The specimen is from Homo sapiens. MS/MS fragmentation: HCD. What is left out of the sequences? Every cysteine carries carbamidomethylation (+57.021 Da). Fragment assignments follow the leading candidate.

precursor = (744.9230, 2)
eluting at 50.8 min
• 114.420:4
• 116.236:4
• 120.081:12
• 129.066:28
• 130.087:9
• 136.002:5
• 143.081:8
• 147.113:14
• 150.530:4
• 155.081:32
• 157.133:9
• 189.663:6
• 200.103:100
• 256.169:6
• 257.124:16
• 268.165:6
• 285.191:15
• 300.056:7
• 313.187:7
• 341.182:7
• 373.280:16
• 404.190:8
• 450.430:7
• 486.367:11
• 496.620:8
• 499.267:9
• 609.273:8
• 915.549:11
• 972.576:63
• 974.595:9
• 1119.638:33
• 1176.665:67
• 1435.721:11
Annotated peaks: [(147.113, "y(1) +K"), (373.280, "y(3) +LI"), (486.367, "y(4) +I"), (915.549, "y(8)"), (972.576, "y(9) +G"), (1119.638, "y(10) +F"), (1176.665, "y(11) +G"), (129.066, "b(2) +GA"), (200.103, "b(3) +A"), (313.187, "b(4) +L"), (130.087, "y(1)-NH3"), (499.267, "b(6)-H2O"), (285.191, "a(4)"), (143.081, "int AA"), (120.081, "immonium F")]
What it could be:
1. GAALGFGTDNVILIK (99%)
Calculated monoisotopic mass: 1487.8348 Da
Error: -2.2 ppm
Bonds covered: 9 of 14
Source protein: Glutamate decarboxylase 1 (GAD1, Q99259)
Taxon: Homo sapiens
Observed mass: 1487.831 Da
Residues whose order the peaks leave open: G1-A2, T8-V11